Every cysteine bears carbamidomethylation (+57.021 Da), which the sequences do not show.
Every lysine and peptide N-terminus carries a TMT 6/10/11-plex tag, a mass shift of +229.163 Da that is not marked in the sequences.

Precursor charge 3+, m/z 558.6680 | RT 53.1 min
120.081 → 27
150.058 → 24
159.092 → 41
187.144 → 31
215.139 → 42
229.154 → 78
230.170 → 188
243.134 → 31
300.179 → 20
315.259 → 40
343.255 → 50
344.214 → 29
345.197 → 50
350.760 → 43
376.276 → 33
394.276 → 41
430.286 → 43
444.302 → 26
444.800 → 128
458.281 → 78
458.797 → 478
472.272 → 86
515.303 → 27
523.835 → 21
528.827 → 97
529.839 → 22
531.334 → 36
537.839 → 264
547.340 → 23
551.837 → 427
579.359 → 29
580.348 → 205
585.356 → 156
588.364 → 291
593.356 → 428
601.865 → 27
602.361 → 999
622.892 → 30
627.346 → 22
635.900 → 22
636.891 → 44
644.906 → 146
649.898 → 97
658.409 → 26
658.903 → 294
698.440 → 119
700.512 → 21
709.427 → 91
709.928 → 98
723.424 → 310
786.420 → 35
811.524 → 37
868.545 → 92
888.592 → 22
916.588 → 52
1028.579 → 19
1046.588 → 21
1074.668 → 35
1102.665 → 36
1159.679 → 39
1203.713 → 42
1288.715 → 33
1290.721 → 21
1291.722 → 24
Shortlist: {"IKSEWTLELP": "almost certain, 99%"}
Theoretical neutral mass: 1672.9806 Da | Matched intensity: 59% | Backbone bonds with an ion: 8 of 9 | Residues the ladder does not order: L9-P10
Peak assignments:
120.081 → 27 <unknown>
150.058 → 24 <unknown>
159.092 → 41 <Imm-W>
187.144 → 31 <internal TL-CO>
215.139 → 42 <internal TL>
229.154 → 78 <y2>
230.170 → 188 <tag ion>
243.134 → 31 <internal LE>
300.179 → 20 <unknown>
315.259 → 40 <a1>
343.255 → 50 <b1>
344.214 → 29 <unknown>
345.197 → 50 <unknown>
350.760 → 43 <b2++>
376.276 → 33 <unknown>
394.276 → 41 <b3++>
430.286 → 43 <unknown>
444.302 → 26 <unknown>
444.800 → 128 <unknown>
458.281 → 78 <unknown>
458.797 → 478 <b4++>
472.272 → 86 <unknown>
515.303 → 27 <unknown>
523.835 → 21 <unknown>
528.827 → 97 <unknown>
529.839 → 22 <unknown>
531.334 → 36 <unknown>
537.839 → 264 <unknown>
547.340 → 23 <unknown>
551.837 → 427 <b5++>
579.359 → 29 <unknown>
580.348 → 205 <unknown>
585.356 → 156 <unknown>
588.364 → 291 <unknown>
593.356 → 428 <b6-H2O++>
601.865 → 27 <unknown>
602.361 → 999 <b6++>
622.892 → 30 <unknown>
627.346 → 22 <unknown>
635.900 → 22 <unknown>
636.891 → 44 <unknown>
644.906 → 146 <unknown>
649.898 → 97 <b7-H2O++>
658.409 → 26 <unknown>
658.903 → 294 <b7++>
698.440 → 119 <unknown>
700.512 → 21 <b2>
709.427 → 91 <unknown>
709.928 → 98 <unknown>
723.424 → 310 <b8++>
786.420 → 35 <unknown>
811.524 → 37 <unknown>
868.545 → 92 <unknown>
888.592 → 22 <a4>
916.588 → 52 <b4>
1028.579 → 19 <unknown>
1046.588 → 21 <unknown>
1074.668 → 35 <a5>
1102.665 → 36 <b5>
1159.679 → 39 <unknown>
1203.713 → 42 <b6>
1288.715 → 33 <unknown>
1290.721 → 21 <unknown>
1291.722 → 24 <unknown>

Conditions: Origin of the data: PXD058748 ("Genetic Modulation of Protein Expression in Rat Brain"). The biological material was derived from Rattus norvegicus. Experimental condition: material: whole brain. Enzyme: trypsin. Fragmentation by HCD; spectra measured on Orbitrap Fusion.